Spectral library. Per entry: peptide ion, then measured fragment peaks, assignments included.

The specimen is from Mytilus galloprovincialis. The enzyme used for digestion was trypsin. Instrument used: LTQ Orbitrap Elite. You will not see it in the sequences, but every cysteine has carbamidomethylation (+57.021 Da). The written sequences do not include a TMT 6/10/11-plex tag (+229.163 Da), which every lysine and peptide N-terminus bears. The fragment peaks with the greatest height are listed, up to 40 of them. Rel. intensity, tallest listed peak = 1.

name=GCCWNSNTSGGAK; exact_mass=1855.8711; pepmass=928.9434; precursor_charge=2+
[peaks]
230.170 | 0.53 <tag ion>; 253.242 | 1.00
257.255 | 0.90; 259.275 | 0.89
287.191 | 0.08 <b_1>; 376.275 | 0.17 <y_1>
419.227 | 0.14 <a_2>; 447.222 | 0.13 <b_2>
447.313 | 0.07 <y_2>; 504.333 | 0.05 <y_3>
561.356 | 0.16 <y_4>; 579.259 | 0.24 <a_3>
607.253 | 0.25 <b_3>; 648.386 | 0.23 <y_5>
749.434 | 0.12 <y_6>; 765.335 | 0.37 <a_4>
793.332 | 0.19 <b_4>; 863.478 | 0.12 <y_7>
879.372 | 0.08; 907.373 | 0.38 <b_5>
950.505 | 0.11 <y_8>; 966.403 | 0.06
994.406 | 0.15 <b_6>; 1064.548 | 0.18 <y_9>
1080.445 | 0.06; 1108.450 | 0.26 <b_7>
1209.497 | 0.07 <b_8>; 1250.623 | 0.10 <y_10>
1296.517 | 0.16 <b_9>; 1410.568 | 0.08 <b_11>
1481.599 | 0.08 <b_12>; 1519.601 | 0.07
1664.709 | 0.06; 1682.717 | 0.22
1684.710 | 0.07; 1699.752 | 0.72
1701.753 | 0.08; 1702.756 | 0.23
1725.482 | 0.09; 1804.592 | 0.06
//
Conf.: almost certain

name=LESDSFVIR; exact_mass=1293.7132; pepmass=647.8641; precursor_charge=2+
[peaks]
102.055 | 0.05 <imm(E)>; 104.053 | 0.06
120.081 | 0.27 <imm(F)>; 136.076 | 0.07
175.119 | 0.36 <y_1>; 185.165 | 0.04
203.121 | 0.18; 230.170 | 0.55 <tag ion>
231.116 | 0.09; 253.242 | 0.63
257.255 | 0.71; 259.262 | 0.06
261.269 | 0.85; 271.176 | 0.08 <y_2-NH3>
315.259 | 0.09 <a_1>; 318.112 | 0.06
343.254 | 0.07 <b_1>; 376.276 | 0.13
472.297 | 0.07 <b_2>; 523.345 | 0.04
536.306 | 0.10; 621.371 | 0.39 <y_5>
674.356 | 0.32 <b_4>; 733.390 | 0.06 <a_5>
743.376 | 0.11 <b_5-H2O>; 761.389 | 0.46 <b_5>
823.430 | 0.16 <y_7>; 863.487 | 0.06
880.459 | 0.23 <a_6>; 890.446 | 0.06 <b_6-H2O>
908.457 | 0.39 <b_6>; 952.477 | 0.24 <y_8>
1007.522 | 0.13 <b_7>; 1065.559 | 0.18
1119.569 | 0.08; 1120.587 | 0.11
1121.568 | 0.09; 1136.593 | 0.20
1137.595 | 1.00; 1139.601 | 0.19
//
Conf.: almost certain

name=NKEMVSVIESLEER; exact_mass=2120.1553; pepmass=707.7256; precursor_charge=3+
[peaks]
102.055 | 0.08 <imm(E)>; 110.072 | 0.12
120.081 | 0.11; 175.119 | 0.35 <y_1>
230.170 | 0.39 <tag ion>; 232.552 | 0.07
251.252 | 0.74; 255.261 | 0.70
257.255 | 0.71; 259.275 | 1.00
304.162 | 0.32 <y_2>; 330.168 | 0.09 <int. IES>
433.203 | 0.09 <y_3>; 509.836 | 0.07
597.639 | 0.07; 628.856 | 0.06
633.318 | 0.21 <y_5>; 667.473 | 0.07
762.364 | 0.23 <y_6>; 763.465 | 0.06
813.388 | 0.07; 821.121 | 0.06
850.673 | 0.06; 875.450 | 0.25 <y_7>
924.932 | 0.08; 930.977 | 0.06
974.522 | 0.14 <y_8>; 990.928 | 0.07
1061.542 | 0.51 <y_9>; 1160.616 | 0.33 <y_10>
1291.651 | 0.21 <y_11>; 1420.700 | 0.14 <y_12>
1453.234 | 0.09; 1486.215 | 0.09
1536.002 | 0.07; 1591.728 | 0.09
1804.900 | 0.16; 1806.914 | 0.50
1812.906 | 0.12; 1917.549 | 0.09
//
Conf.: almost certain

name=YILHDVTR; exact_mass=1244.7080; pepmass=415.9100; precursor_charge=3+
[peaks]
110.071 | 1.00 <imm(H)>; 115.086 | 0.02
116.070 | 0.03; 120.081 | 0.03
136.076 | 0.05 <imm(Y)>; 158.092 | 0.05 <y_1-NH3>
175.119 | 0.23 <y_1>; 187.108 | 0.10 <int. DV-CO>
215.103 | 0.04 <int. DV>; 216.135 | 0.02
230.170 | 0.34 <tag ion>; 251.248 | 0.13
253.093 | 0.11 <int. HD>; 255.261 | 0.14
259.140 | 0.17 <y_2-NH3>; 259.274 | 0.20
276.167 | 0.08 <y_2>; 334.151 | 0.04
344.976 | 0.03; 351.311 | 0.02
352.162 | 0.03 <int. HDV>; 365.239 | 0.23 <a_1>
375.235 | 0.27 <y_3>; 376.276 | 0.02
392.249 | 0.02; 393.234 | 0.79 <b_1>
410.260 | 0.06; 472.250 | 0.03 <y_4-H2O>
473.235 | 0.03 <y_4-NH3>; 478.322 | 0.23 <a_2>
490.262 | 0.55 <y_4>; 505.338 | 0.04
506.317 | 0.74 <b_2>; 591.408 | 0.05 <a_3>
610.297 | 0.02 <y_5-NH3>; 619.401 | 0.34 <b_3>
627.321 | 0.30 <y_5>; 690.945 | 0.04
717.420 | 0.02; 740.406 | 0.08 <y_6>
//
Conf.: almost certain